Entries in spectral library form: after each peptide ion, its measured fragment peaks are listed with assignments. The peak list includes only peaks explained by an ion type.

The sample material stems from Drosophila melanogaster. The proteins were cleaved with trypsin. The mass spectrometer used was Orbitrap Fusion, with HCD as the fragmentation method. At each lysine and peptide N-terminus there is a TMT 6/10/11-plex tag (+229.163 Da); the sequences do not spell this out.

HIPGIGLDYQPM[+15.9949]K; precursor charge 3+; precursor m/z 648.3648
136.08 32 immonium Y
143.12 5 int. GI-28
155.08 5 int. PG
171.11 5 int. GI
230.17 53 cleaved tag
251.10 12 int. DY-28
268.16 3 int. IPG
278.69 9 y3-64(2+)
279.10 3 int. DY
286.14 7 int. GLD
289.19 3 b3(2+)
292.13 4 int. YQ
310.68 19 y3(2+)
317.70 14 b4(2+)
325.19 7 int. PGIG
339.23 7 a1
367.23 62 b1
374.24 5 b5(2+)
376.27 51 y1
399.22 3 int. IGLD
402.75 19 b6(2+)
438.27 3 int. PGIGL
452.32 11 a2
459.31 20 y2-64
480.31 100 b2
516.80 15 b8(2+)
523.31 10 y2
553.30 18 int. PGIGLD
556.36 96 y3-64
620.36 53 y3
634.39 25 b4
684.42 3 y4-64
719.48 7 a5
731.39 4 y4-17
747.47 10 b5
804.49 16 b6
917.58 3 b7
1032.60 17 b8
Assignment confidence: very strong

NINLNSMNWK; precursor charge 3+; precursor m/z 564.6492
159.09 17 immonium W
184.07 4 int. NS-18
202.08 5 int. NS
228.13 6 int. IN
230.17 32 cleaved tag
246.09 2 int. MN
273.17 6 y2-17(2+)
316.22 4 a1
330.19 3 y3-17(2+)
344.21 36 b1
376.28 81 y1
429.30 13 a2
457.30 42 b2
543.34 8 a3
562.35 49 y2
571.34 100 b3
656.43 13 a4
659.37 21 y3-17
676.40 53 y3
684.42 41 b4
770.47 4 a5
781.44 4 b5-17
790.41 5 y4-17
798.47 25 b5
807.44 7 y4
857.50 6 a6
867.49 14 b6-18
877.44 4 y5-17
885.50 20 b6
894.47 6 y5
1130.58 2 b8
1131.59 3 b8 13C
Assignment confidence: very strong

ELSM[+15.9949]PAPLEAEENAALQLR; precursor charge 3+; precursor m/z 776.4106
158.09 5 y1-17
175.12 27 y1
230.17 100 cleaved tag
288.20 11 y2
331.22 6 a1
340.19 13 int. PLE
359.21 16 b1
416.26 6 y3
472.30 13 b2
529.35 6 y4
541.32 43 b3-18
559.33 29 b3
600.38 9 y5
671.42 7 y6
706.36 76 b4
785.46 18 y7
810.46 13 b6-64
874.45 20 b6
914.50 16 y8
1043.55 8 y9
1114.58 12 y10
1115.59 13 y10 13C
1243.62 9 y11
1244.63 9 y11 13C
1453.76 28 y13
1454.77 36 y13 13C
Assignment confidence: very strong

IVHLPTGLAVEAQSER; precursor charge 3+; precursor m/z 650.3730
143.12 2 int. GL-28
171.11 12 int. GL
175.12 11 y1
181.10 5 int. PT-18
199.11 8 int. PT
229.12 2 int. VE
230.17 15 cleaved tag
238.12 13 int. PTG-18
242.15 2 int. GLA
256.13 16 int. PTG
272.16 2 int. TGL
290.19 30 b3(2+)
300.15 2 int. AVE
315.26 10 a1
341.22 13 int. GLAV
343.20 2 int. TGLA
343.25 26 b1
346.74 12 b4(2+)
369.21 7 int. LPTG
374.17 3 y3-17
391.19 4 y3
395.26 2 b5(2+)
414.33 5 a2
436.78 4 b6-18(2+)
440.25 6 int. PTGLA
442.32 74 b2
445.79 3 b6(2+)
465.29 5 b7-18(2+)
474.30 12 b7(2+)
502.23 2 y4-17
519.25 5 y4
530.84 6 b8(2+)
551.39 21 a3
566.36 5 b9(2+)
579.38 100 b3
590.29 25 y5
664.47 10 a4
692.47 42 b4
701.32 3 y6-18
719.33 30 y6
818.40 33 y7
889.44 43 y8
1002.52 8 y9
1059.54 29 y10
1142.58 2 y11-18
1160.59 20 y11
1239.63 3 y12-18
1257.64 23 y12
Assignment confidence: very strong

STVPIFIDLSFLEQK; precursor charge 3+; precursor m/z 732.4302
120.08 55 immonium F
183.15 4 int. PI-28
201.12 6 int. TV
207.11 5 int. SF-28
211.14 4 int. PI
215.14 1 int. LE-28
229.12 6 int. ID
230.17 20 cleaved tag
233.16 14 int. IF-28
235.11 4 int. SF
243.13 2 int. LE
261.16 8 int. IF
298.14 8 int. DLS-18
316.15 3 int. DLS
317.20 3 b1
330.18 1 int. LSF-18
348.19 2 int. LSF
358.21 3 int. PIF
376.19 17 int. FID
376.27 37 y1
400.24 2 b2-18
418.25 15 b2
486.32 3 y2-18
487.31 12 y2-17
489.32 10 a3
499.31 5 b3-18
504.33 42 y2
517.32 85 b3
586.32 11 int. PIFID
614.37 6 b4
615.37 11 y3-18
616.35 2 y3-17
633.38 54 y3
699.46 9 a5
727.45 100 b5
746.46 32 y4
846.53 6 a6
874.52 57 b6
893.53 15 y5
962.55 2 y6-18
963.55 2 y6-18 13C
980.56 16 y6
987.61 7 b7
1093.64 2 y7
1094.65 2 y7 13C
1102.63 20 b8
1208.67 2 y8
1209.67 3 y8 13C
1284.74 4 b10-18
1285.74 6 b10-18 13C
1302.75 1 b10
Assignment confidence: very strong